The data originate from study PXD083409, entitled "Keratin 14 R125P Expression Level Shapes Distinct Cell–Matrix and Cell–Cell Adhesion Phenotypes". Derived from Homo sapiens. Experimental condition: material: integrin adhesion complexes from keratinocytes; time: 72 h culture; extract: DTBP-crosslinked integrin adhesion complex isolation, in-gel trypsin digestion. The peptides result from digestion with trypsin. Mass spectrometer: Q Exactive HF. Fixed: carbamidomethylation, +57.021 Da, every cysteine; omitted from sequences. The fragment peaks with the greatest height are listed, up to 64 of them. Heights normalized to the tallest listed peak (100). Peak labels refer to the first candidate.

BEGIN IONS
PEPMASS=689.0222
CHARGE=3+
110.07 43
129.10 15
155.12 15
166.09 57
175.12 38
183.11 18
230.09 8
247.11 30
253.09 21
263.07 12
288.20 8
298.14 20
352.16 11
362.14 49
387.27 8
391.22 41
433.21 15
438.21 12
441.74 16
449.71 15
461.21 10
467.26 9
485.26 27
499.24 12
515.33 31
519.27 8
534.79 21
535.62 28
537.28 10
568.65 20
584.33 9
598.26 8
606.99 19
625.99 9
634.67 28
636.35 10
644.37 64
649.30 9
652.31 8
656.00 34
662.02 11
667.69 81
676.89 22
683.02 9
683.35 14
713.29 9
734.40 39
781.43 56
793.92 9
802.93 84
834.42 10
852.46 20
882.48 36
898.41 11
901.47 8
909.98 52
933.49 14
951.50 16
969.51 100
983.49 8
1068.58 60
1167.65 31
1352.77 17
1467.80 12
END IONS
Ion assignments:
175.12 → y(1)+ +R
288.20 → y(2)+ +L
387.27 → y(3)+ +V
515.33 → y(4)+ +Q
644.37 → y(5)+ +E
781.43 → y(6)+ +H
391.22 → y(6)++
882.48 → y(7)+ +T
441.74 → y(7)++
969.51 → y(8)+ +S
485.26 → y(8)++
1068.58 → y(9)+ +V
534.79 → y(9)++
1167.65 → y(10)+ +V
584.33 → y(10)++
1352.77 → y(12)+ +GK
676.89 → y(12)++
1467.80 → y(13)+ +D
734.40 → y(13)++
802.93 → y(14)++ +H
852.46 → y(15)++ +V
568.65 → y(15)+++
909.98 → y(16)++ +D
606.99 → y(16)+++
983.49 → y(17)++ +M[+15.9949]
656.00 → y(17)+++
247.11 → b(2)+ +VM[+15.9949]
362.14 → b(3)+ +D
461.21 → b(4)+ +V
598.26 → b(5)+ +H
713.29 → b(6)+ +D
898.41 → b(8)+ +GK
449.71 → b(8)++
499.24 → b(9)++ +V
951.50 → y(8)-H2O+
793.92 → y(14)-H2O++
901.47 → y(16)-NH3++
183.11 → b(2)-CH4SO+
298.14 → b(3)-CH4SO+
649.30 → b(6)-CH4SO+
933.49 → b(9)-CH4SO+
433.21 → a(4)+
667.69 → precursor-CH4SO+++
683.02 → precursor-H2O+++
683.35 → precursor-NH3+++
253.09 → internal HD
263.07 → internal M[+15.9949]D
352.16 → internal DVH
438.21 → internal HDGK
110.07 → imm. H
Interpretation: VM[+15.9949]DVHDGKVVSTHEQVLR (prob. 0.99)
Mods: oxidation on M2 | Elemental formula: C87H145N27O29S | Monoisotopic mass: 2064.0422 Da | Matched intensity: 86% | Cleavages seen: 16 of 17 | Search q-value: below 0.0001 | Source protein: Keratin, type I cytoskeletal 14 (KRT14, P02533) | Protein positions: 452-469 | Protein's organism: Homo sapiens | Precursor neutral mass: 2064.045 Da | Order not fixed by the main ion series: G7-K8